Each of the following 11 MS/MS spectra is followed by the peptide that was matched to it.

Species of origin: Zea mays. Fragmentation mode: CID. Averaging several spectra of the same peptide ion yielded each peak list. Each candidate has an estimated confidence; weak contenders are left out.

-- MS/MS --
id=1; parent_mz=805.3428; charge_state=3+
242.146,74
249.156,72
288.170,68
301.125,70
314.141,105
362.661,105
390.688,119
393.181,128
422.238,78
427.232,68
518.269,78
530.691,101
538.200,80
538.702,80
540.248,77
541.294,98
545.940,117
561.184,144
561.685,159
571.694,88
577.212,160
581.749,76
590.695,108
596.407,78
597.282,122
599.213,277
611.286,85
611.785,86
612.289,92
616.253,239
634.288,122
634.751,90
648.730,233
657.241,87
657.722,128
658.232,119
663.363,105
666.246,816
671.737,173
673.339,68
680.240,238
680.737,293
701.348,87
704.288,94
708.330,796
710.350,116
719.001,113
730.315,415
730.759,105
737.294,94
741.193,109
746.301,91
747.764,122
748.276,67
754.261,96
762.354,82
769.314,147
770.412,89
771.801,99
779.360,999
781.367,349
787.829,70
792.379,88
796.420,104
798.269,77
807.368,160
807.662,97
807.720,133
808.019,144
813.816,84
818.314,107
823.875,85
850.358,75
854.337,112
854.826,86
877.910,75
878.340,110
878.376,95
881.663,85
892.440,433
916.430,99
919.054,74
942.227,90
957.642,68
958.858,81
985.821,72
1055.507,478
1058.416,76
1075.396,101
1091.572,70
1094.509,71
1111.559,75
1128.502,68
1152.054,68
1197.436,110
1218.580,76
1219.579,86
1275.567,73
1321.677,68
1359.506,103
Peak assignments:
301.125,b2+
393.181,y3+
540.248,y4+
561.184,b9-H2O++
561.685,b9-NH3++
611.286,y5+
616.253,b5+
671.737,b11-NH3++
680.240,b11++
680.737,b11++ M+1
708.330,y6+
730.315,b6+
762.354,y7-NH3+
769.314,y13++
779.360,y7+
818.314,b13++
892.440,y8+
1055.507,y9+
1075.396,b9-CH4SO+
1218.580,y10+
1219.579,y10+ M+1
1275.567,y11+
1359.506,b11+
Interpretation: HYSLDNM[+15.9949]M[+15.9949]DGYYIAPAFMDK, 99%

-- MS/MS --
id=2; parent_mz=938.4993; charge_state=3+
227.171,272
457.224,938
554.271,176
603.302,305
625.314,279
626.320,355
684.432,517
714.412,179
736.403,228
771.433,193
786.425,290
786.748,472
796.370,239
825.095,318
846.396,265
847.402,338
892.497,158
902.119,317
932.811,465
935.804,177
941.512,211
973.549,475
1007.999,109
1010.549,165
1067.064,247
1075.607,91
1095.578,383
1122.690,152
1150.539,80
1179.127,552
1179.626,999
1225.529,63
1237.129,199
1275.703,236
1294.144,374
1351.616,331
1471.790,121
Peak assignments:
227.171,b2+
457.224,b4+
554.271,b5+
625.314,b6+
684.432,y6+
714.412,y13++
771.433,y14++
796.370,b8+
846.396,b16++
892.497,y16++
932.811,parent-NH3+++
1007.999,b19++
1122.690,y10+
1179.127,y22++
1179.626,y22++ M+1
1294.144,y24++
Interpretation: ILDDPAGNSFIENPHAPLLDPLLSVR, 90%

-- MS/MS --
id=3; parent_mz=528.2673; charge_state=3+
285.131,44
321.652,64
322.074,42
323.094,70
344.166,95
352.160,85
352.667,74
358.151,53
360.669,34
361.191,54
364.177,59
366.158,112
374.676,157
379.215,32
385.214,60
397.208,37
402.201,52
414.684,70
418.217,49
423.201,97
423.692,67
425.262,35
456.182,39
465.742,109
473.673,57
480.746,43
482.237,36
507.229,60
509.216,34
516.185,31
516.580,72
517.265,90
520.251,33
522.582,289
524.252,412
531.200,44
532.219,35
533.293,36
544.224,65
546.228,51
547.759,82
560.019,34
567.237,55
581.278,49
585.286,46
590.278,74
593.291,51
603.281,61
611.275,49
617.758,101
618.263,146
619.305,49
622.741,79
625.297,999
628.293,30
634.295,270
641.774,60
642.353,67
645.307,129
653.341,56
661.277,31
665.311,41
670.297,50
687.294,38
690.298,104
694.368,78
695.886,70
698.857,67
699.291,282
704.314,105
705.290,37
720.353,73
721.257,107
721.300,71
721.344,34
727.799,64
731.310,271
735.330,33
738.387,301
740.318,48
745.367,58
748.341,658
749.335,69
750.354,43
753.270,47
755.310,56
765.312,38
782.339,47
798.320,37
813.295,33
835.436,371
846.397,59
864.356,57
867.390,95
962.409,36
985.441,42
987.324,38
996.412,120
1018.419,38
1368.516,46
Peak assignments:
344.166,y2-NH3+
361.191,y2+
366.158,b6-NH3++
374.676,b6++
414.684,b7-NH3++
418.217,y6++
423.201,b7++
507.229,y3-NH3+
520.251,b4+
522.582,parent-NH3+++
524.252,y3+
603.281,b10-NH3++
625.297,y4+
634.295,b5+
645.307,y10++
665.311,internal-PENNPI
720.353,y5-H2O+
721.344,y5-NH3+
731.310,b6-NH3+
738.387,y5+
748.341,b6+
749.335,b6+ M+1
835.436,y6+
Interpretation: HRPENNPITYWR, 99%

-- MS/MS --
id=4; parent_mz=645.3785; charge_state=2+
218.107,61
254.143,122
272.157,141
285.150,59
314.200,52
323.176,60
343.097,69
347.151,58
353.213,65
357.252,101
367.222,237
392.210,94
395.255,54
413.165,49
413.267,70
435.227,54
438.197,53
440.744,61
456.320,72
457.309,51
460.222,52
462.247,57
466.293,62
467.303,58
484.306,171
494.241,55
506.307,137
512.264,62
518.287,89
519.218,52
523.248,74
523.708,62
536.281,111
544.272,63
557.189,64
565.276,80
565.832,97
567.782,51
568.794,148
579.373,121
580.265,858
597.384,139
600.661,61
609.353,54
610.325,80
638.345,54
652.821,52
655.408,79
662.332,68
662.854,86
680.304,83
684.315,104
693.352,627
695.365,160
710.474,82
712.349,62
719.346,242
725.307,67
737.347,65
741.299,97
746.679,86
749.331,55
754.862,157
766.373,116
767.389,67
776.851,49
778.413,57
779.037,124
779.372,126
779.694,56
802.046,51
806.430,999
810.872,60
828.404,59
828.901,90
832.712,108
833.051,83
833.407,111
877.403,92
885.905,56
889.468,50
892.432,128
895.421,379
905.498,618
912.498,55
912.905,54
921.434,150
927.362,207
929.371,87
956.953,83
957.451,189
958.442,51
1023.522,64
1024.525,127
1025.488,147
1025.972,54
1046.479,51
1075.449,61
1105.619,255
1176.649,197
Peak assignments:
254.143,b3-H2O+
272.157,b3+
367.222,b4-H2O+
392.210,y4+
413.267,internal-SLVL
466.293,b5-H2O+
484.306,b5+
523.248,y5+
579.373,b6-H2O+
580.265,y6+
597.384,b6+
693.352,y7+
710.474,b7+
806.430,y8+
905.498,y9+
1105.619,y11+
1176.649,y12+
Interpretation: IASLVLLGMASSK, 99%

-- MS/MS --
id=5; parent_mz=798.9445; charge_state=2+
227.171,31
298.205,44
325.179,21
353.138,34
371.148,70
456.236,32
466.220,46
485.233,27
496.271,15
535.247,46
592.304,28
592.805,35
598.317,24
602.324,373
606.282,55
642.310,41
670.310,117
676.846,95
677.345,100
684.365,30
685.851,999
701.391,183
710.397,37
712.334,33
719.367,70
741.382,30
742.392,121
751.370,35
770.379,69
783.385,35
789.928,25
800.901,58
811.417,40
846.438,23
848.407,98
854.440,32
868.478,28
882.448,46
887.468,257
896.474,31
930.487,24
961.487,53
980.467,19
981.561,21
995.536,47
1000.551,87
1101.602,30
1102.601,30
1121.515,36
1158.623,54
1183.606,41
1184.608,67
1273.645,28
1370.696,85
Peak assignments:
227.171,b2+
325.179,internal-PNL
371.148,internal-PDGT
496.271,b5+
602.324,y5+
670.310,internal-PDGTLW
676.846,y12-H2O++
677.345,y12-H2O++ M+1
684.365,y6-NH3+
685.851,y12++
701.391,y6+
710.397,b7+
742.392,y13++
789.928,parent-H2O++
868.478,a8+
887.468,y7+
896.474,b8+
995.536,b9+
1000.551,y8+
1101.602,y9+
1102.601,y9+ M+1
1158.623,y10+
1273.645,y11+
1370.696,y12+
Interpretation: ILPDGTLWVPNLMK, 99%

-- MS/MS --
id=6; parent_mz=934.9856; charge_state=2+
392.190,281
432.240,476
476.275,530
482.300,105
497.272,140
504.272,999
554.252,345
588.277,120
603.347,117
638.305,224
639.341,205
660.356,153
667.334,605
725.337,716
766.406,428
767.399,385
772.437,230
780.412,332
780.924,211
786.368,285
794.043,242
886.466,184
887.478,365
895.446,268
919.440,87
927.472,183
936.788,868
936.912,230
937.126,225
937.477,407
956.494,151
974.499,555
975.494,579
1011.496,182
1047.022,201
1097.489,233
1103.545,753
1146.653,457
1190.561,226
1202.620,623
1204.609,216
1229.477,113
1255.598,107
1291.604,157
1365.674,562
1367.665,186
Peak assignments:
432.240,y4+
476.275,a4+
504.272,b4+
554.252,internal-YNIY
639.341,a5+
667.334,b5+
766.406,b6+
767.399,b6+ M+1
772.437,y7+
887.478,y8+
895.446,b7+
956.494,y9-H2O+
974.499,y9+
975.494,y9+ M+1
1097.489,b9+
1103.545,y10+
1202.620,y11+
1365.674,y12+
Interpretation: IYNIYVESDLQVADVK, 90%

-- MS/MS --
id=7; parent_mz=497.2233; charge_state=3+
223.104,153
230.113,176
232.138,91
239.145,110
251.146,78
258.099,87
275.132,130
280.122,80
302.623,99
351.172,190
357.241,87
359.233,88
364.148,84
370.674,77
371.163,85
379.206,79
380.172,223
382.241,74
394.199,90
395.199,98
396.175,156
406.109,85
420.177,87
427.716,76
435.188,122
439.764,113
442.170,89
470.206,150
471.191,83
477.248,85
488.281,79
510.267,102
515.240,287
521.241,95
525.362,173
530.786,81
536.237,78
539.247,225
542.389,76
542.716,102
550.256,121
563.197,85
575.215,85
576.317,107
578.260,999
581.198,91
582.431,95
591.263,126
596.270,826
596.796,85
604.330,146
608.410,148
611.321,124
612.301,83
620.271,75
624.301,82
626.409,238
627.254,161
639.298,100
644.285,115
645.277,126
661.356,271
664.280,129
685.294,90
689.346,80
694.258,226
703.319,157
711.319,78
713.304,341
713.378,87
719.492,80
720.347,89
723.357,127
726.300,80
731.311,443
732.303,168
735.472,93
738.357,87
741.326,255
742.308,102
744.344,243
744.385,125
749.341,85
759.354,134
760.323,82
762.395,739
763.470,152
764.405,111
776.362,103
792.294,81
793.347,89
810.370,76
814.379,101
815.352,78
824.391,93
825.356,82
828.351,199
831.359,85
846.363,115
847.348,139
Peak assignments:
232.138,y2+
239.145,b2-H2O+
371.163,y7-H2O++
380.172,y7++
395.199,y3+
435.188,y4-NH3+
515.240,b4+
521.241,y5-H2O+
539.247,y5+
578.260,y6-H2O+
596.270,y6+
627.254,b5-NH3+
644.285,b5+
703.319,a6+
713.304,b6-H2O+
731.311,b6+
732.303,b6+ M+1
741.326,y7-H2O+
742.308,y7-NH3+
828.351,y8-H2O+
846.363,y8+
Interpretation: KQEEESYGSGYGR, 99%

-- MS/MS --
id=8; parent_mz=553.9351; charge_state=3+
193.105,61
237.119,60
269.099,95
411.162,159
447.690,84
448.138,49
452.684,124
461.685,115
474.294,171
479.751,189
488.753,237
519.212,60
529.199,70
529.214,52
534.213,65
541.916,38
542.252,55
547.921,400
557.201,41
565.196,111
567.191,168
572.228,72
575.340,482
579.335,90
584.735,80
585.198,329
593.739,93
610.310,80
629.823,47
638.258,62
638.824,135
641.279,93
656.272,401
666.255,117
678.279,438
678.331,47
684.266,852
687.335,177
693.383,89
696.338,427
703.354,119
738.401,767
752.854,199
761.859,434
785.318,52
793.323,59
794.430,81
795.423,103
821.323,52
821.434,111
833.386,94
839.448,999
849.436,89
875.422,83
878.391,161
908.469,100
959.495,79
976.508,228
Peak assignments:
269.099,b2+
411.162,b8++
452.684,b9-H2O++
461.685,b9++
474.294,y4+
479.751,y8-H2O++
488.753,y8++
534.213,b10-H2O++
547.921,parent-H2O+++
557.201,a6+
567.191,b6-H2O+
575.340,y5+
584.735,b11-H2O++
585.198,b6+
593.739,b11++
610.310,y11++
629.823,y12-H2O++
638.824,y12++
641.279,b12-H2O++
656.272,a7+
666.255,b7-H2O+
684.266,b7+
687.335,y13-H2O++
696.338,y13++
738.401,y6+
752.854,y14-H2O++
761.859,y14++
793.323,a8+
821.323,b8+
821.434,y7-H2O+
839.448,y7+
976.508,y8+
Interpretation: HMDGSGVHTYTLVSR, 99%
Protein match: Catalase isozyme 2 (CAT2, P12365); Protein positions: 200-214

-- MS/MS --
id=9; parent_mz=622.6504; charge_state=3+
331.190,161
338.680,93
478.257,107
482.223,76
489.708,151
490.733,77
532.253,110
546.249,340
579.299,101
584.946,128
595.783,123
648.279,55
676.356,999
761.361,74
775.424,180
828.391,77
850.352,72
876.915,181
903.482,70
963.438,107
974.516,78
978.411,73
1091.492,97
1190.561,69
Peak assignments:
331.190,y3+
338.680,y6++
478.257,y4+
482.223,b8++
546.249,b9++
579.299,y5+
584.946,y15+++
595.783,b10++
648.279,internal-PFHHE
676.356,y6+
761.361,b6+
775.424,y7+
828.391,y14++
876.915,y15++
903.482,y8+
963.438,b8+
974.516,y9+
1091.492,b9+
1190.561,b10+
Interpretation: IPFHHEMAQVPTFPSK, 99%

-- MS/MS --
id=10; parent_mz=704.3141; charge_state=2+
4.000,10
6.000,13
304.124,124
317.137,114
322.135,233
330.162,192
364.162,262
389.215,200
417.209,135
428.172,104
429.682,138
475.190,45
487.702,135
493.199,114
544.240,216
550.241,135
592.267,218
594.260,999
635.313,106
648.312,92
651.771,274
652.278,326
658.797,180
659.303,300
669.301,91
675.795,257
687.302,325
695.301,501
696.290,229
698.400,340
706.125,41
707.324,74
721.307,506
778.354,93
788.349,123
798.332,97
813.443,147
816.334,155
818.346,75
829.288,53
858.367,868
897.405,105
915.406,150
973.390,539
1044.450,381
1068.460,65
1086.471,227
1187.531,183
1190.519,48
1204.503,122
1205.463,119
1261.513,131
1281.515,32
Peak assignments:
304.124,b3-H2O+
322.135,b3+
330.162,internal-TID
364.162,y3+
417.209,b4-H2O+
429.682,y7++
475.190,y4-H2O+
493.199,y4+
550.241,b5+
592.267,y5+
594.260,y10++
659.303,a6+
669.301,b6-H2O+
675.795,y11++
687.302,b6+
695.301,parent-H2O++
721.307,y6+
788.349,a7+
798.332,b7-H2O+
816.334,b7+
858.367,y7+
897.405,b8-H2O+
915.406,b8+
973.390,y8+
1044.450,b9+
1068.460,y9-H2O+
1086.471,y9+
1187.531,y10+
1261.513,b11+
Interpretation: GYTIDHEVEC[+57.0215]GK, 99%

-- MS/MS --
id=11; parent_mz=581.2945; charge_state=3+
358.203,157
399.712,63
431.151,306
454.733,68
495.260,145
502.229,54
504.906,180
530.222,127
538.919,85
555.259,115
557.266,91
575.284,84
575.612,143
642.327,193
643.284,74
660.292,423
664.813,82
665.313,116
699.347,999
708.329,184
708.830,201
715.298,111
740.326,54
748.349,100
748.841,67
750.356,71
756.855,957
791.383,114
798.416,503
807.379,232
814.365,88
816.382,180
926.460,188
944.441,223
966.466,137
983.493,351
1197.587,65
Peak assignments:
358.203,y3+
399.712,y7++
431.151,internal-PSMD
495.260,y4+
504.906,y14+++
530.222,internal-PSMDV
575.284,parent-H2O+++
575.612,parent-NH3+++
642.327,y5+
660.292,b6+
664.813,y12++
665.313,y12++ M+1
699.347,y6+
708.329,y13++
708.830,y13++ M+1
748.349,y14-NH3++
748.841,y14-NH3++ M+1
756.855,y14++
798.416,y7+
807.379,y15++
816.382,b8+
944.441,b9+
966.466,y9-NH3+
983.493,y9+
1197.587,y11+
Interpretation: KTPSMDVGQVGFHNPK, 99%